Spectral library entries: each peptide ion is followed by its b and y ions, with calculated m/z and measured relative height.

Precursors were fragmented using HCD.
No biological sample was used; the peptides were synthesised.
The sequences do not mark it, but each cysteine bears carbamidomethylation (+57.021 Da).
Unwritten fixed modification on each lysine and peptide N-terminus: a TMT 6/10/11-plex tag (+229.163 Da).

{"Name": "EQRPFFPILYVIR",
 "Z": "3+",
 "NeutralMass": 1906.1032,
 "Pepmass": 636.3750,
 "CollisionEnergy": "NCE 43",
 "masses": [175.119,288.203,322.190,359.213,370.716,387.271,437.281,444.250,517.785,550.335,566.311,622.853,643.372,663.419,679.395,710.927,760.927,774.956,776.503,810.461,867.003,873.556,887.494,1020.624,1034.562,1167.693,1244.699,1264.745,1357.783],
 "heights": [100.0,11.0,22.0,33.0,2.0,10.0,5.0,12.0,34.0,24.0,39.0,89.0,3.0,33.0,83.0,3.0,27.0,17.0,17.0,7.0,3.0,63.0,3.0,12.0,3.0,3.0,4.0,24.0,4.0],
 "label": ["y1","y2","b3++","b1","b4++","y3","y7++","b5++","b6++","y4","b7++","b8++","b3","y5","b9++","y11++","b10++","y12++","y6","b11++","b12++","y7","b5","y8","b6","y9","b8","y10","b9"]}

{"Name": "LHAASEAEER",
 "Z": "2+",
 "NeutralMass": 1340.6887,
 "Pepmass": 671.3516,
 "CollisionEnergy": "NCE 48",
 "masses": [175.119,304.162,343.254,355.213,419.735,433.204,455.253,480.313,504.241,551.350,622.387,633.284,709.419,720.316,791.353,838.462,862.390,909.499,999.449],
 "heights": [100.0,71.0,71.0,8.0,5.0,7.0,3.0,67.0,30.0,27.0,15.0,3.0,10.0,8.0,14.0,8.0,16.0,5.0,12.0],
 "label": ["y1","y2","b1","b5++","b6++","y3","b7++","b2","y4","b3","b4","y5","b5","y6","y7","b6","y8","b7","y9"]}

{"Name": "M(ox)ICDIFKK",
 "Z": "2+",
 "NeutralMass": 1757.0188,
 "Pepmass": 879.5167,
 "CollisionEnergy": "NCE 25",
 "masses": [376.276,377.206,490.290,497.347,634.875,650.320,691.418,691.882,733.534,765.347,993.686,1025.500,1108.713,1268.744,1381.828],
 "heights": [31.0,32.0,20.0,59.0,9.0,10.0,14.0,20.0,18.0,74.0,100.0,16.0,16.0,29.0,28.0],
 "label": ["y1","b1","b2","y4++","y6++","b3","y7++","b7++","y2","b4","y4","b6","y5","y6","y7"]}

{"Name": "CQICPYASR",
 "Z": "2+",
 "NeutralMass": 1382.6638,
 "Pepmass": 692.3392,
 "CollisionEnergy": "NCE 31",
 "masses": [175.119,262.151,333.188,390.201,518.259,593.304,631.344,753.335,791.374,866.419,994.477,1051.490,1122.527,1209.559],
 "heights": [60.0,7.0,7.0,35.0,40.0,29.0,55.0,39.0,100.0,30.0,47.0,29.0,26.0,25.0],
 "label": ["y1","y2","y3","b1","b2","y5","b3","y6","b4","y7","y8","b6","b7","b8"]}

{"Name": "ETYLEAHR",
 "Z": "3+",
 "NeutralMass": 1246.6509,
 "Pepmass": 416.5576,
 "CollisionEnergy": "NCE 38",
 "masses": [156.593,175.119,192.111,312.178,359.213,383.215,460.260,512.258,623.324,625.342,736.408],
 "heights": [7.0,45.0,4.0,16.0,42.0,46.0,100.0,64.0,55.0,14.0,8.0],
 "label": ["y2++","y1","y3++","y2","b1","y3","b2","y4","b3","y5","b4"]}

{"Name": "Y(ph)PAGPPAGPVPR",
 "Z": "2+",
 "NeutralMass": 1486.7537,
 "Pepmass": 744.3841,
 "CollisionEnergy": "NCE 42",
 "masses": [175.119,272.172,347.206,371.240,395.732,468.293,473.200,508.288,525.314,570.253,596.352,641.290,693.404,698.311,790.457,795.364,847.478,918.516,963.454,1015.568,1020.475,1216.596],
 "heights": [25.0,44.0,2.0,1.0,4.0,17.0,100.0,7.0,24.0,8.0,6.0,18.0,16.0,64.0,32.0,7.0,28.0,10.0,10.0,97.0,20.0,2.0],
 "label": ["y1","y2","y7++","y3","y8++","y4","b1","y11++","y5","b2","y6","b3","y7","b4","y8","b5","y9","y10","b7","y11","b8","b10"]}

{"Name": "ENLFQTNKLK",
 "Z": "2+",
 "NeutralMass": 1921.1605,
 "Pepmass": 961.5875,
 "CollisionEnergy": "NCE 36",
 "masses": [359.213,376.276,473.256,489.360,586.340,717.411,733.408,773.953,782.485,846.618,861.467,962.514,1061.708,1076.557,1189.767,1336.835,1546.899,1563.962],
 "heights": [24.0,100.0,28.0,13.0,25.0,13.0,26.0,10.0,15.0,6.0,29.0,10.0,20.0,8.0,18.0,18.0,9.0,9.0],
 "label": ["b1","y1","b2","y2","b3","b8++","b4","b9++","y9++","y3","b5","b6","y5","b7","y6","y7","b9","y9"]}

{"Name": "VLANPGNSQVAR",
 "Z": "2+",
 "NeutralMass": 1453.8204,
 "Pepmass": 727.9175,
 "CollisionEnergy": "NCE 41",
 "masses": [175.119,246.156,329.239,345.224,414.720,442.323,473.283,513.360,560.315,627.403,674.358,731.379,781.477,828.432,895.520,942.475,982.552,1013.512,1110.610,1126.596],
 "heights": [55.0,9.0,100.0,7.0,2.0,60.0,6.0,44.0,8.0,70.0,4.0,5.0,8.0,36.0,5.0,12.0,4.0,18.0,3.0,23.0],
 "label": ["y1","y2","b1","y3","y8++","b2","y4","b3","y5","b4","y6","y7","b6","y8","b7","y9","b8","y10","b9","y11"]}

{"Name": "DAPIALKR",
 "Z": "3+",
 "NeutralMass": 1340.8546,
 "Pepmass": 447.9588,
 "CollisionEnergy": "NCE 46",
 "masses": [175.119,345.197,358.753,415.295,416.234,463.821,499.340,513.287,532.377,626.371,645.461,697.408,716.498,810.492,829.582,926.635],
 "heights": [46.0,54.0,2.0,1.0,100.0,7.0,12.0,17.0,1.0,22.0,1.0,13.0,4.0,3.0,2.0,3.0],
 "label": ["y1","b1","y4++","y5++","b2","y6++","y7++","b3","y2","b4","y3","b5","y4","b6","y5","y6"]}

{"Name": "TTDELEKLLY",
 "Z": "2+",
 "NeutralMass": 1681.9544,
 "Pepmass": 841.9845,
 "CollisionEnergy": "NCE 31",
 "masses": [331.218,432.266,547.292,638.363,676.335,694.906,751.448,765.507,789.419,894.550,918.462,1007.634,1136.676,1251.703,1352.751],
 "heights": [9.0,4.0,42.0,50.0,14.0,90.0,100.0,16.0,9.0,7.0,19.0,10.0,29.0,6.0,12.0],
 "label": ["b1","b2","b3","b7++","b4","b8++","b9++","y4","b5","y5","b6","y6","y7","y8","y9"]}

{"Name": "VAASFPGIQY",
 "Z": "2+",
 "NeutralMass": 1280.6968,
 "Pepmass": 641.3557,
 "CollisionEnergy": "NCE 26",
 "masses": [182.081,310.140,329.239,400.276,471.313,558.345,577.298,705.413,724.366,859.488,972.572,1100.630],
 "heights": [2.0,21.0,1.0,2.0,5.0,20.0,33.0,100.0,1.0,79.0,75.0,3.0],
 "label": ["y1","y2","b1","b2","b3","b4","y5","b5","y6","b7","b8","b9"]}

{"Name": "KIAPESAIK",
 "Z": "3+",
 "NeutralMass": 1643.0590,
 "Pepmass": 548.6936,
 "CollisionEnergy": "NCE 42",
 "masses": [245.184,294.218,350.760,376.276,386.278,434.805,437.266,472.784,489.360,499.326,542.842,560.397,578.361,587.428,634.903,647.429,700.512,771.549,776.472,873.524,944.561,997.645,1057.646,1084.677,1155.714],
 "heights": [3.0,74.0,94.0,91.0,100.0,6.0,8.0,4.0,32.0,36.0,48.0,23.0,30.0,45.0,3.0,50.0,21.0,20.0,14.0,56.0,16.0,5.0,6.0,3.0,6.0],
 "label": ["y2++","b1++","b2++","y1","b3++","b4++","y6++","y7++","y2","b5++","b6++","y3","b7++","b1","b8++","y4","b2","b3","y5","y6","y7","b5","y8","b6","b7"]}